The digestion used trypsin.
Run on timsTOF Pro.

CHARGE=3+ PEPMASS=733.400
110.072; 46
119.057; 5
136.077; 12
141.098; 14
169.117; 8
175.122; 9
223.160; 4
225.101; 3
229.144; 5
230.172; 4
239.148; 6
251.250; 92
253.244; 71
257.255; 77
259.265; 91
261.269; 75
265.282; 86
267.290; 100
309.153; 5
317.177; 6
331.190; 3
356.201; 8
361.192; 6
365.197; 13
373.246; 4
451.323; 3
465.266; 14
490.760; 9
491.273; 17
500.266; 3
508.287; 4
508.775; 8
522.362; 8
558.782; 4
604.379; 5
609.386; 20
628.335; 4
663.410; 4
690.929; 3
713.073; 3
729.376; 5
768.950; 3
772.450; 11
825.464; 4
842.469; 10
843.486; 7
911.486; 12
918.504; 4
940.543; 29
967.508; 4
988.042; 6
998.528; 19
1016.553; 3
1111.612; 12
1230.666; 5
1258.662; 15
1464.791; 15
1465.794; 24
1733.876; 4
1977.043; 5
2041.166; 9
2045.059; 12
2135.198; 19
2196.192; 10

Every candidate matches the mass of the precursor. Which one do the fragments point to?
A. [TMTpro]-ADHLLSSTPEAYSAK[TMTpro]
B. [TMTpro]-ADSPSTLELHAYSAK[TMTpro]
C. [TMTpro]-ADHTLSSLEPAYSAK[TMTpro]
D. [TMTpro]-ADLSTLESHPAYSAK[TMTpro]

Option C: [TMTpro]-ADHTLSSLEPAYSAK[TMTpro]. Matched ions (b and y): 7 for A, 6 for B, 14 for C and 8 for D.

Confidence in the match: 99%
Marked peaks:
m/z 110.072: imm. H
m/z 940.543: y6
m/z 609.386: y3
m/z 998.528: b7-H2O
m/z 491.273: b2
m/z 1258.662: b9
m/z 365.197: b4++
m/z 911.486: b6-H2O
m/z 136.077: imm. Y
m/z 1111.612: b8-H2O
m/z 772.450: y4
m/z 842.469: b5
m/z 508.775: b7++
m/z 522.362: y2
m/z 843.486: y5
m/z 1230.666: a9
m/z 729.376: b4
m/z 628.335: b3
m/z 825.464: y5-H2O
m/z 451.323: y1
m/z 1016.553: b7